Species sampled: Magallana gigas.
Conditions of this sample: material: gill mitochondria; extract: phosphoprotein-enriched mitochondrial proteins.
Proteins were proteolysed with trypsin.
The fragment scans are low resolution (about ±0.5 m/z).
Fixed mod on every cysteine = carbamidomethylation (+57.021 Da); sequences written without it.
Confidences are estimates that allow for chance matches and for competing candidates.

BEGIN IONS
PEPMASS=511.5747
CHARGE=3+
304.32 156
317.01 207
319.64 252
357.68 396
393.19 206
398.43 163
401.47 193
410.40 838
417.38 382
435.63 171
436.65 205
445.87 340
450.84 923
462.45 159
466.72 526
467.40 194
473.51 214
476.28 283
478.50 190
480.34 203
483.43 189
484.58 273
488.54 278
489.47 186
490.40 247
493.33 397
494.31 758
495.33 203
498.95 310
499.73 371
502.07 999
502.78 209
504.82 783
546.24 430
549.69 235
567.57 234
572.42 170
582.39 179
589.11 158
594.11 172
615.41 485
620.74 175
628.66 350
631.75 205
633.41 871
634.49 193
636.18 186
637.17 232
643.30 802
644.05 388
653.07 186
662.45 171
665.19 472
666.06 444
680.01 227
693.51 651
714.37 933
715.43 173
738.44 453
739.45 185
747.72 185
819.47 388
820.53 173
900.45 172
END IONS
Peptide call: HNYDIAWSELER
Confidence in the match: high, 99%
Elemental formula: C68H97N19O22
Error: -2.1 ppm
Explained intensity: 40%
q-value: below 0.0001
Assigned peaks:
b6	714.37
b7 2+	450.84
y5	633.41
y6 2+	410.40
b5	643.30
b8 2+	494.31
b10 2+	615.41
y4	546.24
b6 2+	357.68
y6	819.47
y3	417.38
y7 2+	445.87
b11 2+	680.01
y5 iso1	634.49
y6 iso1	820.53
b6 iso1	715.43
b7	900.45
y2	304.32